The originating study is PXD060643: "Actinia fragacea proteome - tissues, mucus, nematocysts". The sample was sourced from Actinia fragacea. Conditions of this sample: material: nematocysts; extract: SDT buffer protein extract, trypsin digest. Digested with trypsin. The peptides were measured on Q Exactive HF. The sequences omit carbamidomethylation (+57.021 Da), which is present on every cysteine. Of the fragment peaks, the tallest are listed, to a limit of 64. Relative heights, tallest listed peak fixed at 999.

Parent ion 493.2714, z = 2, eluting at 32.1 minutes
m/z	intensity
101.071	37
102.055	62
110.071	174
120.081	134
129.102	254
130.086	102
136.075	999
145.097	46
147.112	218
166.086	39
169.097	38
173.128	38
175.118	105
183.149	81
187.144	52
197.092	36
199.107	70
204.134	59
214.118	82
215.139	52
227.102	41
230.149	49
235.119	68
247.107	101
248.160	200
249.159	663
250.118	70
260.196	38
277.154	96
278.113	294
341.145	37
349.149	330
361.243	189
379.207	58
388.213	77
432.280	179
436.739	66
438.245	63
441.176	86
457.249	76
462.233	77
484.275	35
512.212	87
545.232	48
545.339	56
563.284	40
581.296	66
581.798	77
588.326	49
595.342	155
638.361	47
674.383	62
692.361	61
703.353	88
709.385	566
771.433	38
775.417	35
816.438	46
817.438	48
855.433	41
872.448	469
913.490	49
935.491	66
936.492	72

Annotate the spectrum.
y1: 147.112
y2: 248.160
y3: 361.243
y4: 432.280
y5: 595.342
y6: 709.385
y7: 872.448
b2: 277.154
y1-18: 129.102
y1-17: 130.086
y2-18: 230.149
y6-17: 692.361
a2: 249.159
LT-28 internal: 187.144
LT internal: 215.139
YN-28 internal: 250.118
YN internal: 278.113
NYA internal: 349.149
YNY internal: 441.176
NYAL internal: 462.233
YNYA internal: 512.212
immonium Y: 136.075

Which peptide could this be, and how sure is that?
IYNYALTK, probability 99%

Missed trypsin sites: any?
No.

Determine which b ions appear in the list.
b2.

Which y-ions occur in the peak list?
y1, y2, y3, y4, y5, y6 and y7.

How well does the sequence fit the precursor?
The computed m/z is 493.2713; the error is therefore +0.2 ppm.